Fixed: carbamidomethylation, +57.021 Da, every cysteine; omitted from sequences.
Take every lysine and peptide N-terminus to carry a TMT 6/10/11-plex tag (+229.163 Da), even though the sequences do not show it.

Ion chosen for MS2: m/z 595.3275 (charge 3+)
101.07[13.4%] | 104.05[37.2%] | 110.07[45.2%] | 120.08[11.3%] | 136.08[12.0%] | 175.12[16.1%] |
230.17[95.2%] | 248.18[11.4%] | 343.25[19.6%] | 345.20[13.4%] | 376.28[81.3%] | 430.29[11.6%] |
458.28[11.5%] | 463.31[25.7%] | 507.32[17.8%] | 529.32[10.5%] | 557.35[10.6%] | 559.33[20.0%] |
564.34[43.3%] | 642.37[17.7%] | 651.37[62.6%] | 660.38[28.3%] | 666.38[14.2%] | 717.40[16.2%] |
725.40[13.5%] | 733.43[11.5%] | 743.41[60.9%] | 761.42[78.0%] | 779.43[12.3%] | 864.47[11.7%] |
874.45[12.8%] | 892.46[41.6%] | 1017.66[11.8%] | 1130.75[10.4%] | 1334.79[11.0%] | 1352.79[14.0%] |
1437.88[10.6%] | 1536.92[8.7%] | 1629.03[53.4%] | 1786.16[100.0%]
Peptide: ISETTMLQSGMK
Certainty: 99%
Not ruled out: -
Modified residues: only the fixed ones; Chemical formula: C70[13C]8H136N16[15N]2O24S2; Theoretical neutral mass: 1782.9625 Da; Intensity explained: 61%; Bond coverage: 11 of 11; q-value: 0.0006; Protein's organism: Homo sapiens; Neutral mass: 1782.961 Da; Residues whose order the peaks leave open: none
Fragment assignments: y1 = 376.28; y2 = 507.32; y3 = 564.34; y4 = 651.37; y5 = 779.43; b1 = 343.25; b2 = 430.29; b3 = 559.33; b4 = 660.38; b5 = 761.42; b6 = 892.46; b4-H2O = 642.37; b5-H2O = 743.41; b6-H2O = 874.45; a5 = 733.43; a6 = 864.47; imm(Q) = 101.07; imm(M) = 104.05; intact tag = 230.17

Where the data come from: Species of origin: Homo sapiens. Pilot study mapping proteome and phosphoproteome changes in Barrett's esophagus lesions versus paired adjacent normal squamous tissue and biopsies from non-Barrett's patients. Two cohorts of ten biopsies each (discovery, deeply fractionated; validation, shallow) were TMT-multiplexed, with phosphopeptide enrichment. Experimental condition: material: esophageal biopsy; multiplexed: Barrett's esophagus, paired adjacent normal and non-Barrett's control biopsies. Proteins were digested with trypsin. MS used: Q Exactive HF-X. Fragments with a clear isotope pattern were recalculated as singly charged ions.